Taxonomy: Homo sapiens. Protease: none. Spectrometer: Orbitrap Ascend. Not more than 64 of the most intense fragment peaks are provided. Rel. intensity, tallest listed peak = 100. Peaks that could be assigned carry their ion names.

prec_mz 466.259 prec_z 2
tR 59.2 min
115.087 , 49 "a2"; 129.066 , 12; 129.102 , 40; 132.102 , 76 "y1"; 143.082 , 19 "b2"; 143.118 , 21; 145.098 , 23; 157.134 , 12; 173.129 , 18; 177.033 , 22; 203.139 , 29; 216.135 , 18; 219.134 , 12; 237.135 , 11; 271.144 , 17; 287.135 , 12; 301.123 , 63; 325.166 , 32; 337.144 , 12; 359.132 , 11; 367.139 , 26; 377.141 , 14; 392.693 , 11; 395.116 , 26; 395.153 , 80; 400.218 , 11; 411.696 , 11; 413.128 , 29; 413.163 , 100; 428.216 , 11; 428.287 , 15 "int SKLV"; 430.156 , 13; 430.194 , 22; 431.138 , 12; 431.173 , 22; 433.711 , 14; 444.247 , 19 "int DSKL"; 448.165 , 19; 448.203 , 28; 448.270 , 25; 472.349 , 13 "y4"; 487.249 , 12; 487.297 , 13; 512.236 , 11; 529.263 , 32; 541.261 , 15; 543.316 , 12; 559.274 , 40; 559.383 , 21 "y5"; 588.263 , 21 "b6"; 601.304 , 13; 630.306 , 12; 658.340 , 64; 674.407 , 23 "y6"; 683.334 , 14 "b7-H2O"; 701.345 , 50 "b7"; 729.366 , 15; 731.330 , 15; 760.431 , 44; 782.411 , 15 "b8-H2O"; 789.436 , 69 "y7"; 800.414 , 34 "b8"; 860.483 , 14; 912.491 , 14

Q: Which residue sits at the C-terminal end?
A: L/I = leucine or isoleucine.

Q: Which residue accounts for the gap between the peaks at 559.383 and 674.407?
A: Gap of 115.024 observed, consistent with residue mass 115.027 for aspartate (D).

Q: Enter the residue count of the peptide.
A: 9 residues long.

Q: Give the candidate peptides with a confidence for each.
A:
1) AADDSKLVL: very strong, 99%

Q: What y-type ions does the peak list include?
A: y1, y4, y5, y6 and y7.

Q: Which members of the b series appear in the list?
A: b2, b6, b7 and b8.

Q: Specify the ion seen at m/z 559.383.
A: Assignment for m/z 559.383: y5, i.e. the last 5 residues (SKLVL), charge 1+.